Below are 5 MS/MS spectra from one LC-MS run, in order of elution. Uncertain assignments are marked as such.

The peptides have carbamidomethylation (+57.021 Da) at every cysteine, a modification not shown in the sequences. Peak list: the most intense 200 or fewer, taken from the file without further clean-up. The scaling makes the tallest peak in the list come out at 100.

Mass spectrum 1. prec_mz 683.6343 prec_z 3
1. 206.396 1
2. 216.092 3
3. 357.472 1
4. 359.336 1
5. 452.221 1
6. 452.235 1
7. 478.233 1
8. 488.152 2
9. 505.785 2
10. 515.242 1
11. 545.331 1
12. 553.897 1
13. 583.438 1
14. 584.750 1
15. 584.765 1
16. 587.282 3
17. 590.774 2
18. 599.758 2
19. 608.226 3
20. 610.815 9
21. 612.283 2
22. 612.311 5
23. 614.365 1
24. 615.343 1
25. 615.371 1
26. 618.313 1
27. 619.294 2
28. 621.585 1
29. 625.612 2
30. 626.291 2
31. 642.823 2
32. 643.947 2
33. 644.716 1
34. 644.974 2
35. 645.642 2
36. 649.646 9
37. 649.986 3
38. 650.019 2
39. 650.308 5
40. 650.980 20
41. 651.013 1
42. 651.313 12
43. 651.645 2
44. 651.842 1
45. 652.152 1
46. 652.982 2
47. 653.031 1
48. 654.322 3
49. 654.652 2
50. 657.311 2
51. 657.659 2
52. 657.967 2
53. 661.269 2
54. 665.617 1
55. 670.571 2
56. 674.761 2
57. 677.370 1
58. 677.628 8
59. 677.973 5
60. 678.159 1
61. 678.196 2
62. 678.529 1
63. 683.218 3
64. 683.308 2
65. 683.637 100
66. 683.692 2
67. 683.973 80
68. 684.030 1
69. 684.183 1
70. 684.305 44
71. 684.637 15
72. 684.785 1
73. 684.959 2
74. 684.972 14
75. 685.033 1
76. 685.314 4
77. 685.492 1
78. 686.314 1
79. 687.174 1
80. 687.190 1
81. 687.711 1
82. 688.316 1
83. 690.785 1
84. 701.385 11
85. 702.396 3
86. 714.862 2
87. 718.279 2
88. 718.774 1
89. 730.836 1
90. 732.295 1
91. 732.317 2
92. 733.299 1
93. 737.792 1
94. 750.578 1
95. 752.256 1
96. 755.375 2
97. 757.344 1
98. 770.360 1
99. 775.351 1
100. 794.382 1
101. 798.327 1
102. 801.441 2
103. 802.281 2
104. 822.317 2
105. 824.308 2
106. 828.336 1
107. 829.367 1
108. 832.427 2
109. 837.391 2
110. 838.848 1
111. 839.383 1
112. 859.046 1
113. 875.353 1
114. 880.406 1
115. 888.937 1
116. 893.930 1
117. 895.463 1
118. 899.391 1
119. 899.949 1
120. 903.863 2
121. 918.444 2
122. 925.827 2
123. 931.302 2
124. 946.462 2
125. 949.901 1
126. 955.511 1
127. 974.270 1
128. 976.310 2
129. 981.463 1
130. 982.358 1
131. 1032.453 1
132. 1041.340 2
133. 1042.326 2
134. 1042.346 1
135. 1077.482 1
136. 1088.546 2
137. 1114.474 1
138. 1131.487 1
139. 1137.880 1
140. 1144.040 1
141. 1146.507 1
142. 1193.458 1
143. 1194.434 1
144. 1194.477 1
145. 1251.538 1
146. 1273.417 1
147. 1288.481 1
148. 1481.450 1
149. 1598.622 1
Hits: {"SSDS(+79.97)ERSPDLGHSTQIPR": "speculative, 20%", "SSDSERS(+79.97)PDLGHSTQIPR": "speculative, 15%"}
Annotated peaks (top candidate): 614.365 y5, 701.385 y6, 895.463 y8, 610.815 y11(2+), 654.322 y12(2+), 880.406 y15(2+), 625.612 y16(3+), 1041.340 b9, 674.761 b12(2+), 718.279 b13(2+), 888.937 y16-H3PO4(2+), 488.152 b5-H3PO4, 828.336 b8-H3PO4, 1193.458 b11-H2O, 1194.434 b11-NH3, 824.308 b15-NH3(2+), 650.980 prec-H3PO4(3+), 677.628 prec-H2O(3+), 677.973 prec-NH3(3+), 683.637 prec(3+), 651.313 prec-H3PO4(3+) iso1, 651.645 prec-H3PO4(3+) iso2, 683.973 prec(3+) iso1, 684.305 prec(3+) iso2, 684.637 prec(3+) iso3, 1042.346 b9 iso1

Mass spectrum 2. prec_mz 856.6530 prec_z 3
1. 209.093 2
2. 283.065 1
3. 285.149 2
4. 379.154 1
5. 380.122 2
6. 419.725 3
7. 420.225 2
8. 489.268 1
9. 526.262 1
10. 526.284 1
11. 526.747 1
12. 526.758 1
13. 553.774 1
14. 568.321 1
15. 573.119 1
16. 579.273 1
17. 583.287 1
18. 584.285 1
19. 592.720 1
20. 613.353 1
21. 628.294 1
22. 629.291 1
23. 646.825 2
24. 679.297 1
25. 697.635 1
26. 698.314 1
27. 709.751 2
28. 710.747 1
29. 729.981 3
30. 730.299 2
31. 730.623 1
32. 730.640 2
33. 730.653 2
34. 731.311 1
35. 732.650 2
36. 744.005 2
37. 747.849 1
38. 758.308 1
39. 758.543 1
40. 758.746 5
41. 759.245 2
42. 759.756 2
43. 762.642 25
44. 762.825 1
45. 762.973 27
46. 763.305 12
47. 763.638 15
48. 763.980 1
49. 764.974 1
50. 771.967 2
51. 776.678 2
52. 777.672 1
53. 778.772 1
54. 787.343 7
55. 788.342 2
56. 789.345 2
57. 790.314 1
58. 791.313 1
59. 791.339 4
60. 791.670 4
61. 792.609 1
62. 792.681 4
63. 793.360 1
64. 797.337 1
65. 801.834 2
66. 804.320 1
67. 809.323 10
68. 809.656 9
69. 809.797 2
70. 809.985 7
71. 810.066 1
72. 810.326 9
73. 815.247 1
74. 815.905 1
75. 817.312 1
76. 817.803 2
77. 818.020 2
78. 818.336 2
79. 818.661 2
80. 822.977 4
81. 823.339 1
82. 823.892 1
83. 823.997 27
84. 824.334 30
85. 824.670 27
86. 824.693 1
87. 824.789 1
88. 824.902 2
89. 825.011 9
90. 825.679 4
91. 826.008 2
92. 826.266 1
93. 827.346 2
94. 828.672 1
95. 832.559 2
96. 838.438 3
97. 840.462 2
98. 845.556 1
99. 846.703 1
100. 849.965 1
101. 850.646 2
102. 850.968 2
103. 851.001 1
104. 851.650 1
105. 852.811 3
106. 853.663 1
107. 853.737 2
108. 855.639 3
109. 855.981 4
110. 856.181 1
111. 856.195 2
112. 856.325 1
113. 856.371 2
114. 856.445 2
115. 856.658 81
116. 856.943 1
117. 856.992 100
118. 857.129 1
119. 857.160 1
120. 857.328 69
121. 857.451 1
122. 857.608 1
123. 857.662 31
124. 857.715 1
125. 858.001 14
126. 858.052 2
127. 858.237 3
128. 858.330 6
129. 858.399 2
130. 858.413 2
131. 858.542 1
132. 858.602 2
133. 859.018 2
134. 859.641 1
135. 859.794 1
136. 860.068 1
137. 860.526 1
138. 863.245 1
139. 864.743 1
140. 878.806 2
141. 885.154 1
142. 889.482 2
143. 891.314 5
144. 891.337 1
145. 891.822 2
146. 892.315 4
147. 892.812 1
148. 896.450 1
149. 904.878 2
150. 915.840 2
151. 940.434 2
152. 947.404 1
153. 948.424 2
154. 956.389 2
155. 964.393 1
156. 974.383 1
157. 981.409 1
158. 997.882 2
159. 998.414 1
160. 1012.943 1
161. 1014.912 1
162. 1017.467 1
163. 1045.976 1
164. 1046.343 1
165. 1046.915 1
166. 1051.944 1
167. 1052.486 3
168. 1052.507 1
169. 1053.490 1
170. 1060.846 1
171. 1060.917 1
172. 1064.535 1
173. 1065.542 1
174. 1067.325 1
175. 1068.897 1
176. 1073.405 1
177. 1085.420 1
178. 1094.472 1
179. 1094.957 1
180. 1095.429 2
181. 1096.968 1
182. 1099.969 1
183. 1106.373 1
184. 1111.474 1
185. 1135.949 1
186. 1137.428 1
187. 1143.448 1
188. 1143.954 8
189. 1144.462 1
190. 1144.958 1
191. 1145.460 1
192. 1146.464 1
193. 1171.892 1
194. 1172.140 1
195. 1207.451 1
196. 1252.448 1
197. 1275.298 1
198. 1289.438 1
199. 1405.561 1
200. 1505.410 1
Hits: {"TT(+79.97)PPPGRPPAPS(+79.97)S(+79.97)EEEDGEAVAH": "tentative, 60%", "T(+79.97)TPPPGRPPAPS(+79.97)S(+79.97)EEEDGEAVAH": "speculative, 15%"}
Annotated peaks (top candidate): 526.262 y5, 583.287 y6, 698.314 y7, 827.346 y8, 956.389 y9, 1085.420 y10, 1252.448 y11, 758.746 y13(2+), 891.314 y16(2+), 997.882 y18(2+), 1143.448 y21(2+), 762.642 y21(3+), 822.977 y22(3+), 283.065 b2, 380.122 b3, 787.343 b7, 1052.486 b10, 526.747 b10(2+), 809.323 y8-H2O, 709.751 y13-H3PO4(2+), 1094.472 y21-H3PO4(2+), 526.284 b11-H3PO4(2+), 823.997 prec-H3PO4(3+), 850.646 prec-H2O(3+), 851.001 prec-NH3(3+), 856.658 prec(3+), 759.245 y13(2+) iso1, 762.973 y21(3+) iso1, 763.305 y21(3+) iso2, 763.638 y21(3+) iso3, 788.342 b7 iso1, 824.334 prec-H3PO4(3+) iso1, 824.670 prec-H3PO4(3+) iso2, 856.992 prec(3+) iso1, 857.328 prec(3+) iso2, 857.662 prec(3+) iso3, 891.822 y16(2+) iso1, 1053.490 b10 iso1

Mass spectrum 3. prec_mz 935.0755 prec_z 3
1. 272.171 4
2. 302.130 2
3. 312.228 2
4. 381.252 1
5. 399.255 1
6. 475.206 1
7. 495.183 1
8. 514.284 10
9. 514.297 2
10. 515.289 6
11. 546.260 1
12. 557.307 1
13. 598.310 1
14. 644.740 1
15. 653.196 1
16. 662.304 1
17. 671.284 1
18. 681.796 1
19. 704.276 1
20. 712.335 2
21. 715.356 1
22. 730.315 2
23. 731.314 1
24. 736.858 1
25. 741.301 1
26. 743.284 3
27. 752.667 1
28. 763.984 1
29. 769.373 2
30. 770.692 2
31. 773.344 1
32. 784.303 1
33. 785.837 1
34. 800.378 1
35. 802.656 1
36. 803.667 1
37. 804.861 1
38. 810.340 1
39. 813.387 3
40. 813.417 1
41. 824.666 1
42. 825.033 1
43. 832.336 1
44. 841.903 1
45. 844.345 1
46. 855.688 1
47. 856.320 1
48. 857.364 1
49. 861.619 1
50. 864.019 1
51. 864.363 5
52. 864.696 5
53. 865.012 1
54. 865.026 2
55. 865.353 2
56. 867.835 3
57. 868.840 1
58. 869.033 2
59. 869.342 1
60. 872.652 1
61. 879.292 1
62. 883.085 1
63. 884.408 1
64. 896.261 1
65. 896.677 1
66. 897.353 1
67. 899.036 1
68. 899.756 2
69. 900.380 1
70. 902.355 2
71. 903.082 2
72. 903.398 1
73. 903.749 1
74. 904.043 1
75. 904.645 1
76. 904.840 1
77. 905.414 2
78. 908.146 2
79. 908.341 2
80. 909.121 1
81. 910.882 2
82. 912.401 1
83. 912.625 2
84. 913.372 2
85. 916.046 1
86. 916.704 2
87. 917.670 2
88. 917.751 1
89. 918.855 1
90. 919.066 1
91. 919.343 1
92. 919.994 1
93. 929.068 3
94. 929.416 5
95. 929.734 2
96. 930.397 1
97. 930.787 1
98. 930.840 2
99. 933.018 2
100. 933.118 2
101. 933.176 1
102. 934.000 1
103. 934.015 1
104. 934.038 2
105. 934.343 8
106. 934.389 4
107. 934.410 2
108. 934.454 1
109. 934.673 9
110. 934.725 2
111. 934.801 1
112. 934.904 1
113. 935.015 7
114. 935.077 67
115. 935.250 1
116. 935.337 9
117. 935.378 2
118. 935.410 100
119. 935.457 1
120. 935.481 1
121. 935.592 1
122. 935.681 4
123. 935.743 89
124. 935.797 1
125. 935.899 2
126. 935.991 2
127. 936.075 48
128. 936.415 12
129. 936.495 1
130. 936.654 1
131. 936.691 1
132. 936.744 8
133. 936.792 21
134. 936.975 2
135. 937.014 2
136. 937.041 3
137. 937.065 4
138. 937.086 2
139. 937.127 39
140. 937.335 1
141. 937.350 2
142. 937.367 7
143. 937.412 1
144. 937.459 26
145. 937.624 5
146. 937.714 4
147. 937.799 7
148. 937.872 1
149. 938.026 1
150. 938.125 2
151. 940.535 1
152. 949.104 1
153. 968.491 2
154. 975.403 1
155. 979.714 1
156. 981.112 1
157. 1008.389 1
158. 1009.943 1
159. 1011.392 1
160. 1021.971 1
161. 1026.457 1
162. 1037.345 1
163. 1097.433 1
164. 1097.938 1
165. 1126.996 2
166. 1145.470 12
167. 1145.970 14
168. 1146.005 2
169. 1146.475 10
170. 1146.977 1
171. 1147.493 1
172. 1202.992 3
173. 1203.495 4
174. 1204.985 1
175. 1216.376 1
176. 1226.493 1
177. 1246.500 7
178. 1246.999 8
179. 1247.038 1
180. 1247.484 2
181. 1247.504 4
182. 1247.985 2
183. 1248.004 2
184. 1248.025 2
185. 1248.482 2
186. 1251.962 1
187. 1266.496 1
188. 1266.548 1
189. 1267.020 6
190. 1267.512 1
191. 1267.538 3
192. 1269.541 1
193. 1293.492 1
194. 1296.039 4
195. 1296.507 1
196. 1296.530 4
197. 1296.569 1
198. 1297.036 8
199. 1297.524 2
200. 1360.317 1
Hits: {"IVVSDPEDITDCPRT(+79.97)PDTPNNDPR": "good, 90%", "IVVSDPEDITDCPRTPDT(+79.97)PNNDPR": "speculative, 10%"}
Annotated peaks (top candidate): 272.171 y2, 712.335 y6, 813.387 y7, 681.796 y11(2+), 730.315 y12(2+), 810.340 y13(2+), 867.835 y14(2+), 1145.470 y19(2+), 1202.992 y20(2+), 1246.500 y21(2+), 1296.039 y22(2+), 864.363 y22(3+), 312.228 b3, 399.255 b4, 514.284 b5, 968.491 b9, 1266.548 b22(2+), 1247.038 y22-H3PO4(2+), 1296.569 y23-H3PO4(2+), 381.252 b4-H2O, 929.068 prec-H2O(3+), 929.416 prec-NH3(3+), 935.077 prec(3+), 671.284 internal PEDITD, 515.289 b5 iso1, 864.696 y22(3+) iso1, 865.026 y22(3+) iso2, 865.353 y22(3+) iso3, 1145.970 y19(2+) iso1, 1146.475 y19(2+) iso2, 1146.977 y19(2+) iso3, 1203.495 y20(2+) iso1, 1246.999 y21(2+) iso1, 1247.504 y21(2+) iso2, 1248.004 y21(2+) iso3, 1296.530 y22(2+) iso1, 1297.036 y22(2+) iso2

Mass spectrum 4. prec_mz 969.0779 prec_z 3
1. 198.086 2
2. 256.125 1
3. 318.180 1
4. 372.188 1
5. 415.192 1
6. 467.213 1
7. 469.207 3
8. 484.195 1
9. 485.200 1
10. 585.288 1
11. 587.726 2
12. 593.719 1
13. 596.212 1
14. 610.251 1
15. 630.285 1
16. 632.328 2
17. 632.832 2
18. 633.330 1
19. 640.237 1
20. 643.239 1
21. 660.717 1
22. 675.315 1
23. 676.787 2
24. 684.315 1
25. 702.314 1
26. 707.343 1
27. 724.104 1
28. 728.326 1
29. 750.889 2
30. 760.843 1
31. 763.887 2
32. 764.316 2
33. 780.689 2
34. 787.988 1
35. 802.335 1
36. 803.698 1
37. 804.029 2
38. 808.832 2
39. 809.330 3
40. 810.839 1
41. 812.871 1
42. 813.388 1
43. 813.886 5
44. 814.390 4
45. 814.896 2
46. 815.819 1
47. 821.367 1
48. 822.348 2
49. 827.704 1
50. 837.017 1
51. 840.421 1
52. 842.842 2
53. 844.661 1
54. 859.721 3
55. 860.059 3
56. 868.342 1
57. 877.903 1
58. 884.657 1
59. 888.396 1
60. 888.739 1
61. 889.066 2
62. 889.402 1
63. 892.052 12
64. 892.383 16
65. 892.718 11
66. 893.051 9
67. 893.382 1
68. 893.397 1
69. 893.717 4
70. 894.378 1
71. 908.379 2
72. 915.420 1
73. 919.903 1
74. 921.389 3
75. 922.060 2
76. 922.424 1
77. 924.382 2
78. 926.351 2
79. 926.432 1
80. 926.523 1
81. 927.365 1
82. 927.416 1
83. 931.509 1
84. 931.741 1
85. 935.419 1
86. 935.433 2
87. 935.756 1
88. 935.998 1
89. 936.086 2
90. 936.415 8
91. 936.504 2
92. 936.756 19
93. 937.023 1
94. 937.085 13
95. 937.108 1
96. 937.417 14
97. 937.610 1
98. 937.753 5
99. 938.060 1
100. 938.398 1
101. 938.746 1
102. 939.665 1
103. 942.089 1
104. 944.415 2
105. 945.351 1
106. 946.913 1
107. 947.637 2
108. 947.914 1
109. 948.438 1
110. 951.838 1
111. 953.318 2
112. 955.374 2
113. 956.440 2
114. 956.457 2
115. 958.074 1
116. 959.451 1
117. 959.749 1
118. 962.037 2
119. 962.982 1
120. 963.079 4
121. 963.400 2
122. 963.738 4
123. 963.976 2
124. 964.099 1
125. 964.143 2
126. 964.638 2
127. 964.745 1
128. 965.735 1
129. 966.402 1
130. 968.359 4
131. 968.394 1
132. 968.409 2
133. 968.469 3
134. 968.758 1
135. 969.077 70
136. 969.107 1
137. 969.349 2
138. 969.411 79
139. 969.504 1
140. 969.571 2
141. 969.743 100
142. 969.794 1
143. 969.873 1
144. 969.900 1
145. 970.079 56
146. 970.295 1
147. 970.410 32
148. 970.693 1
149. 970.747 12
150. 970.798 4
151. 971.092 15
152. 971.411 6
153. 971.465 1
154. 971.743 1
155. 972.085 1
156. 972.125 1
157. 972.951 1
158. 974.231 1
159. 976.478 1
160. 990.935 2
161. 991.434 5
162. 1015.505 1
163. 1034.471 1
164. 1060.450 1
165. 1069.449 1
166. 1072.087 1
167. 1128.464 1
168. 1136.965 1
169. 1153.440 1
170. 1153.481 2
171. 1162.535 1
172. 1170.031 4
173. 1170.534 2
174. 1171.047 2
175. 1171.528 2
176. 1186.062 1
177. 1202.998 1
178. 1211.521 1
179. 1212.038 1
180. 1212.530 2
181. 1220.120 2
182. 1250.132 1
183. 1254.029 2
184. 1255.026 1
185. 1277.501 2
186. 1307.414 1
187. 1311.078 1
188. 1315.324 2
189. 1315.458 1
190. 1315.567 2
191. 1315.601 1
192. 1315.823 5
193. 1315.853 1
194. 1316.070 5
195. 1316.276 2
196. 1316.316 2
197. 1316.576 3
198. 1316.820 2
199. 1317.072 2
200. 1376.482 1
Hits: {"GSSPAS(+79.97)PVYSSSDTVACHLTHTVPCAH": "speculative, 30%", "GSS(+79.97)PASPVYSSSDTVACHLTHTVPCAH": "speculative, 25%", "GS(+79.97)SPASPVYSSSDTVACHLTHTVPCAH": "speculative, 5%"}
Annotated peaks (top candidate): 484.195 y4, 684.315 y6, 821.367 y7, 922.424 y8, 702.314 y12(2+), 946.913 y17(2+), 1170.031 y21(2+), 892.052 y24(3+), 926.351 b9, 1211.521 b23(2+), 469.207 b6-H3PO4, 915.420 b10-H3PO4, 1162.535 b23-H3PO4(2+), 936.415 prec-H3PO4(3+), 963.079 prec-H2O(3+), 963.400 prec-NH3(3+), 969.077 prec(3+), 892.383 y24(3+) iso1, 892.718 y24(3+) iso2, 893.051 y24(3+) iso3, 936.756 prec-H3PO4(3+) iso1, 937.085 prec-H3PO4(3+) iso2, 937.417 prec-H3PO4(3+) iso3, 963.738 prec-NH3(3+) iso1, 969.411 prec(3+) iso1, 969.743 prec(3+) iso2, 1170.534 y21(2+) iso1

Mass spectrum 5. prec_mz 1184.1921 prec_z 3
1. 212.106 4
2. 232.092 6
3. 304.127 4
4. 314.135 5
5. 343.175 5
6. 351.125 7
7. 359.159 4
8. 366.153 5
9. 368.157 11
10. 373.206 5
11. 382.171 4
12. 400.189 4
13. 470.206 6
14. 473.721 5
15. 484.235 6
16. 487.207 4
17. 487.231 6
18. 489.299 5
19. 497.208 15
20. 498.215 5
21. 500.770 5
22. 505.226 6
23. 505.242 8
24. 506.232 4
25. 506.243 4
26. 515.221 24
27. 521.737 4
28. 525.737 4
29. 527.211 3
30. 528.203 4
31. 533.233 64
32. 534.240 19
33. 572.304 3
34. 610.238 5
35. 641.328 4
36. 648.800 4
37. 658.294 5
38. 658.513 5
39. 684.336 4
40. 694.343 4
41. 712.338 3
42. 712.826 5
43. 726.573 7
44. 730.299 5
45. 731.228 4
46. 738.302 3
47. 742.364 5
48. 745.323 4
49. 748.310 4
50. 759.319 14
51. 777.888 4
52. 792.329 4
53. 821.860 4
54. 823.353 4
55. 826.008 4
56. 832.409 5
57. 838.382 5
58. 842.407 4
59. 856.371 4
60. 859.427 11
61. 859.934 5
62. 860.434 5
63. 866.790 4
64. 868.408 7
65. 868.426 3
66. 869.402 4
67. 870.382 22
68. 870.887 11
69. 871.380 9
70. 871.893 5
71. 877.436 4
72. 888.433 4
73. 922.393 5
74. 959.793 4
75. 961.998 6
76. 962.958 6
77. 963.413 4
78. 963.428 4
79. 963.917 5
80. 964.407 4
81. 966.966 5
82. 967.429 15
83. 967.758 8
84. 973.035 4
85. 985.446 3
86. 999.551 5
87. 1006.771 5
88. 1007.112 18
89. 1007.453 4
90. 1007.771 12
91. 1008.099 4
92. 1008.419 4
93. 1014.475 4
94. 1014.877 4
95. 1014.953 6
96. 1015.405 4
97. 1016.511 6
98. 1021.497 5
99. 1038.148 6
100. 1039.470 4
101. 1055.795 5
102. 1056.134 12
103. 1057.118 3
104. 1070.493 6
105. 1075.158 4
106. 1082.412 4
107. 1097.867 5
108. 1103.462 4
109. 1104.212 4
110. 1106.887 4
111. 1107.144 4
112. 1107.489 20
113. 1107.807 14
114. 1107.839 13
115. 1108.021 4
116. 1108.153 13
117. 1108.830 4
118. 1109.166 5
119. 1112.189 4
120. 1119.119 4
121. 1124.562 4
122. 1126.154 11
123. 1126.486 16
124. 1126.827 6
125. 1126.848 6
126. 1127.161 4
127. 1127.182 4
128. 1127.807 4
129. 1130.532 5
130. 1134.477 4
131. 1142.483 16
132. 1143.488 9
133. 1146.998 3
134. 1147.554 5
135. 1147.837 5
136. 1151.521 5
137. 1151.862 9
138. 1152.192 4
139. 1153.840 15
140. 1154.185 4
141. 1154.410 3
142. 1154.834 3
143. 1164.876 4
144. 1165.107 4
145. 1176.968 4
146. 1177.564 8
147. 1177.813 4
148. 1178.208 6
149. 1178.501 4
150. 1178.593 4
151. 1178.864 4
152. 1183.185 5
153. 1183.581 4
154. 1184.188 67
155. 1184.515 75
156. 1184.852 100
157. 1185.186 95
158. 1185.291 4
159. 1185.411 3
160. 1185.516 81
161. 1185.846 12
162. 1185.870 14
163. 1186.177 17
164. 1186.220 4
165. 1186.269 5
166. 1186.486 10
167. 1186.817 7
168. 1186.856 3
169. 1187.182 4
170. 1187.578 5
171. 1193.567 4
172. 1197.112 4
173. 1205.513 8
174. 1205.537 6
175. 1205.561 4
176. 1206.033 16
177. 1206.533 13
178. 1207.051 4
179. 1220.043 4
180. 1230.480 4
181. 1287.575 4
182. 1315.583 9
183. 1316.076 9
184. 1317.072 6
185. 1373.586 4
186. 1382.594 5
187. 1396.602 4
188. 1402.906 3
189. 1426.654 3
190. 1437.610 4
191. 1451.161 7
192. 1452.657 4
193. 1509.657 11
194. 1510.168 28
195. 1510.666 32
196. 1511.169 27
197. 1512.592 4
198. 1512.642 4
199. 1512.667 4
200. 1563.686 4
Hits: {"SSGPGFPEYGYPADTVWPAM(+15.99)EQVSSRPTS(+79.97)PEK": "tentative, 60%", "SSGPGFPEYGYPADTVWPAM(+15.99)EQVSS(+79.97)RPTSPEK": "speculative, 10%", "SSGPGFPEYGYPADTVWPAM(+15.99)EQVS(+79.97)SRPTSPEK": "speculative, 10%", "SSGPGFPEYGYPADTVWPAM(+15.99)EQVSSRPT(+79.97)SPEK": "speculative, 10%"}
Annotated peaks (top candidate): 373.206 y3, 738.302 y6, 712.826 y12(2+), 821.860 y14(2+), 870.382 y15(2+), 963.428 y16(2+), 1396.602 y24(2+), 1509.657 y26(2+), 232.092 b3, 533.233 b6, 759.319 b8, 922.393 b9, 1142.483 b11, 525.737 y9-H2O(2+), 838.382 y15-CH4SO(2+), 1014.475 y18-H3PO4(2+), 368.157 b5-H2O, 515.221 b6-H2O, 505.242 a6, 1151.521 prec-H3PO4(3+), 1178.501 prec-NH3(3+), 1184.188 prec(3+), 506.243 a6 iso1, 534.240 b6 iso1, 870.887 y15(2+) iso1, 1143.488 b11 iso1, 1151.862 prec-H3PO4(3+) iso1, 1152.192 prec-H3PO4(3+) iso2, 1184.515 prec(3+) iso1, 1184.852 prec(3+) iso2, 1185.186 prec(3+) iso3, 1510.168 y26(2+) iso1, 1510.666 y26(2+) iso2, 1511.169 y26(2+) iso3

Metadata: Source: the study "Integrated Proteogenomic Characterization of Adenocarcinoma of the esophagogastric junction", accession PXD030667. Organism(s): Homo sapiens. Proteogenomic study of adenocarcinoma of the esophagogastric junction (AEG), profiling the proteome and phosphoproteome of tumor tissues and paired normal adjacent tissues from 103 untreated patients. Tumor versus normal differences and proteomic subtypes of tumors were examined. Proteins were subjected to digestion with trypsin. The mass spectrometer used for acquisition was autoflex.